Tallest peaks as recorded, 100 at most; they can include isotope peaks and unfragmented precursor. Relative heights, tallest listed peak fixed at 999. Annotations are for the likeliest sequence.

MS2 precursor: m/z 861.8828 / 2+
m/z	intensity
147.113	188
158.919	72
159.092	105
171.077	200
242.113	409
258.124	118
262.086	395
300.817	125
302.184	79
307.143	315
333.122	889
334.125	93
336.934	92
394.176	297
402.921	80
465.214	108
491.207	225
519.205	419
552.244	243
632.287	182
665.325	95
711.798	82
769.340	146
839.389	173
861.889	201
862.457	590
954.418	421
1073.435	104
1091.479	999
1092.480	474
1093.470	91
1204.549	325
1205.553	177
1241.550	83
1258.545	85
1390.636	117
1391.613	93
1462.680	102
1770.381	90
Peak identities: 147.113 y1 +K | 307.143 y2 +C(cam) | 394.176 y3 +S | 465.214 y4 +A | 552.244 y5 +S | 665.325 y6 +L | 839.389 y8 +SS | 954.418 y9 +D | 1091.479 y10 +H | 1204.549 y11 +I | 1390.636 y12 +W | 262.086 b2 +TC(cam) | 333.122 b3 +A | 519.205 b4 +W | 632.287 b5 +I | 769.340 b6 +H | 1258.545 b11 | 491.207 a4 | 258.124 int. AW | 159.092 imm(W) | 334.125 b3 13C | 1092.480 y10 13C | 1205.553 y11 13C
Candidate peptides: {"TC(cam)AWIHDSSLSASC(cam)K": "confident"}
PTMs: carbamidomethylation on C2 and carbamidomethylation on C14
Calculated monoisotopic mass: 1721.7501 Da
Explained intensity: 73%
Organism: Rattus norvegicus

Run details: Taxon: Rattus norvegicus. Digestion protease: trypsin. The peptide ions were fragmented by HCD; the mass spectrometer was Q Exactive.